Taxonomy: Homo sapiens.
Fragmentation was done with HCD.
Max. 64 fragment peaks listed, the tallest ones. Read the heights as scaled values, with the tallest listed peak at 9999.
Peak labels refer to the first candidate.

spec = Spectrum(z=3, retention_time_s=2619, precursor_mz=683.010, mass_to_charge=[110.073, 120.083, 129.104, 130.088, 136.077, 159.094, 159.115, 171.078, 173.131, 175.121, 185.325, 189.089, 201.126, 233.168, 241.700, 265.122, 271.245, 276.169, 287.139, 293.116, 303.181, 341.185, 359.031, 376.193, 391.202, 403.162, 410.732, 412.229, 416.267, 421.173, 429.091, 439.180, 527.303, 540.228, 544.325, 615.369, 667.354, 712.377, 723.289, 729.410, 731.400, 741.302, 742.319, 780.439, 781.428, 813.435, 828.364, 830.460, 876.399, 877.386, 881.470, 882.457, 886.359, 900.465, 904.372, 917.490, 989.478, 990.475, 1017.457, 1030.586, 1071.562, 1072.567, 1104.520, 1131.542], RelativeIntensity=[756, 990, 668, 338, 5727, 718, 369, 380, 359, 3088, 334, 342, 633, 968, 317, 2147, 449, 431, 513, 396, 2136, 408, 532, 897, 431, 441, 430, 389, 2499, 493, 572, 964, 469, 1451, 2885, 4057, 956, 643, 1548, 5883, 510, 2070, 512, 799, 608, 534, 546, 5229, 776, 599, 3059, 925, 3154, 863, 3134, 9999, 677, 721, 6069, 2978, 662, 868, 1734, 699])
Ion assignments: 175.121 y1 +R; 303.181 y2 +Q; 416.267 y3 +L; 544.325 y4 +Q; 615.369 y5 +A; 729.410 y6 +N; 830.460 y7 +T; 917.490 y8 +S; 1030.586 y9 +L; 439.180 b3 +DWH; 540.228 b4 +T; 741.302 b6 +NS; 904.372 b7 +Y; 1017.457 b8 +L; 527.303 y4-NH3; 712.377 y6-NH3; 813.435 y7-NH3; 900.465 y8-NH3; 723.289 b6-H2O; 886.359 b7-H2O; 171.078 int. ST-H2O; 173.131 int. LS-CO; 189.089 int. ST; 201.126 int. LS; 287.139 int. TNA; 110.073 imm H; 136.077 imm Y; 159.094 imm W
Rank 1: DWHTNSYLLSTNAQLQR
Estimated probability: 99%
Modifications: none | Chemical formula: C89H135N27O29 | Monoisotopic mass: 2045.9919 Da | Bond coverage: 13 of 16 | Protein's organism: Homo sapiens | Precursor neutral mass: 2046.008 Da | Order not fixed by the main ion series: D1-H3, N5-S6